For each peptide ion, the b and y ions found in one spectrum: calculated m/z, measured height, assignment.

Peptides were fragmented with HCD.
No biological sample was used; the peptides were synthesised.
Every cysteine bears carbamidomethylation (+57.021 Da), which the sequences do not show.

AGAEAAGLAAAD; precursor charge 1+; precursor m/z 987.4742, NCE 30
(129.0659 | 7) <b2>
(200.1030 | 23) <b3>
(276.1190 | 9) <y3>
(329.1456 | 48) <b4>
(347.1561 | 13) <y4>
(400.1827 | 62) <b5>
(471.2198 | 53) <b6>
(528.2413 | 66) <b7>
(588.2988 | 9) <y7>
(641.3253 | 100) <b8>
(712.3624 | 72) <b9>
(783.3995 | 29) <b10>
(854.4366 | 10) <b11>

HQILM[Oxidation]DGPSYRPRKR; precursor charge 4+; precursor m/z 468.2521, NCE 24
(175.1190 | 3) <y1>
(246.6501 | 2) <b4++>
(266.1248 | 6) <b2>
(320.1678 | 5) <b5++>
(353.8772 | 4) <y8+++>
(372.8843 | 100) <y9+++>
(377.6812 | 3) <b6++>
(379.2088 | 7) <b3>
(406.1920 | 2) <b7++>
(460.2385 | 5) <y11+++>
(481.7858 | 2) <y7++>
(492.2929 | 9) <b4>
(497.9331 | 3) <y12+++>
(530.3121 | 14) <y8++>
(535.6278 | 16) <y13+++>
(558.8229 | 7) <y9++>
(565.9631 | 3) <b14+++>
(578.3140 | 15) <y14+++>
(616.3364 | 8) <y10++>
(689.8541 | 4) <y11++>
(746.3961 | 1) <y12++>
(754.3552 | 14) <b6>

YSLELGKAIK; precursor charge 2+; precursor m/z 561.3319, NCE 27
(147.1128 | 43) <y1>
(251.1026 | 66) <b2>
(260.1969 | 9) <y2>
(331.2340 | 14) <y3>
(364.1867 | 7) <b3>
(379.7422 | 4) <y7++>
(431.7371 | 3) <b8++>
(436.2842 | 100) <y8++>
(459.3289 | 6) <y4>
(479.8002 | 88) <y9++>
(493.2293 | 25) <b4>
(516.3504 | 66) <y5>
(606.3134 | 7) <b5>
(629.4344 | 77) <y6>
(663.3348 | 2) <b6>
(758.4771 | 86) <y7>
(791.4298 | 5) <b7>
(862.4669 | 20) <b8>
(871.5612 | 84) <y8>
(958.5931 | 49) <y9>
(975.5510 | 31) <b9>

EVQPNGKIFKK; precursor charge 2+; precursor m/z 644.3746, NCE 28
(147.1128 | 10) <y1>
(229.1183 | 7) <b2>
(275.2078 | 4) <y2>
(357.1768 | 11) <b3>
(422.2762 | 6) <y3>
(466.2898 | 19) <y8++>
(530.3191 | 7) <y9++>
(720.4767 | 6) <y6>
(834.5196 | 5) <y7>
(866.4730 | 4) <b8>
(931.5724 | 100) <y8>
(1013.5414 | 6) <b9>
(1059.6310 | 5) <y9>